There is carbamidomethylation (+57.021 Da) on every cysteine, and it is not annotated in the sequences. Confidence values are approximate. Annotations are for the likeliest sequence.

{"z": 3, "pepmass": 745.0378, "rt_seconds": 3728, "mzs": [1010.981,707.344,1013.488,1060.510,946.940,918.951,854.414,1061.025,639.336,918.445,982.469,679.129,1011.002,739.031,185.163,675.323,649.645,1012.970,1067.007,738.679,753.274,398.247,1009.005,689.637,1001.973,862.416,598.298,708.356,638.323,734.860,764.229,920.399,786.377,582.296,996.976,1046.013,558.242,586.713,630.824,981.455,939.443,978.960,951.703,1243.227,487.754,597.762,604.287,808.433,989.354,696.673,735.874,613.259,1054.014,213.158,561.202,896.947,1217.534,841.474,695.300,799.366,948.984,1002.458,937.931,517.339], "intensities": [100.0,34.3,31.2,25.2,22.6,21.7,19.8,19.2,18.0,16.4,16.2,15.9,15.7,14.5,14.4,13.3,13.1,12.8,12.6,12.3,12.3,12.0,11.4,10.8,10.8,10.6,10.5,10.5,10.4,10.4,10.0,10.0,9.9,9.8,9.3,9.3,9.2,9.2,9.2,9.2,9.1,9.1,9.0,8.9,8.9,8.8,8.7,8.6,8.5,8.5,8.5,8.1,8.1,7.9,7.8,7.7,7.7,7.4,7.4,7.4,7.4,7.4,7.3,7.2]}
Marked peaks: none
Possible sequences: unidentified
Neutral mass: 2232.092 Da

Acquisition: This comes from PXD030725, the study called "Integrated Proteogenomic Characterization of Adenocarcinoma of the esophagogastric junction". Organism of origin: Homo sapiens. Conditions of this sample: material: esophagogastric junction tissue. Proteolysis: trypsin. Analysis was carried out on autoflex.